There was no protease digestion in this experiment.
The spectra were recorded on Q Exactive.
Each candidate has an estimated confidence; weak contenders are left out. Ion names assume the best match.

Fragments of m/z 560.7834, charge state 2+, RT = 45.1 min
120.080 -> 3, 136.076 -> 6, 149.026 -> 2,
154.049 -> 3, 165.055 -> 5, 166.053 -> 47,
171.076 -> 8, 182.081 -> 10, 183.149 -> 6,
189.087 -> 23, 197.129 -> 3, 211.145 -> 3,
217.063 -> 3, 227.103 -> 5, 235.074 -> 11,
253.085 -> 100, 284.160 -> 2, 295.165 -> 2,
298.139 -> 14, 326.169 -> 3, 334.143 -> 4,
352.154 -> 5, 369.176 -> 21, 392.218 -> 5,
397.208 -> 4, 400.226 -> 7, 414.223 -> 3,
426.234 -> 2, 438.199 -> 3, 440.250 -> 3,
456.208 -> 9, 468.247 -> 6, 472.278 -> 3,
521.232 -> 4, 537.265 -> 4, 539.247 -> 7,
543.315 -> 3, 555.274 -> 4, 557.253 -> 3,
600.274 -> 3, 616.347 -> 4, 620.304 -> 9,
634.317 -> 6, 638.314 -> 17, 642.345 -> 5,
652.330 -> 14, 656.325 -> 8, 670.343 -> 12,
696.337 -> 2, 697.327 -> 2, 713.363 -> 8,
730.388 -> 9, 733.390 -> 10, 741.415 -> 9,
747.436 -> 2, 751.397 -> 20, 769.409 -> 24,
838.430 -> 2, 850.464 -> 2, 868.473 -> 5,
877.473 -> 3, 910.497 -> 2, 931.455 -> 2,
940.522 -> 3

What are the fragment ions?
166.053 (y1), 253.085 (y2), 352.154 (y3), 197.129 (b2), 326.169 (b3), 397.208 (b4), 468.247 (b5), 555.274 (b6), 656.325 (b7), 769.409 (b8), 868.473 (b9), 189.087 (y2-CH4SO), 235.074 (y2-H2O), 334.143 (y3-H2O), 537.265 (b6-H2O), 638.314 (b7-H2O), 751.397 (b8-H2O), 850.464 (b9-H2O), 440.250 (a5), 741.415 (a8), 227.103 (internal PE), 298.139 (internal PEA), 369.176 (internal PEAA), 456.208 (internal PEAAS), 557.253 (internal PEAAST)

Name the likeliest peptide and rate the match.
VPEAASTLVSM(+15.99)
Estimated probability: 99%
Competing matches: none

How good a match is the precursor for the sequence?
Using the theoretical m/z of 560.7814, one obtains an error of +3.6 ppm.

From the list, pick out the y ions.
y1, y2 and y3.

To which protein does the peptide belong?
RAD50-interacting protein 1 (RINT1, Q6NUQ1), residues 184 to 194.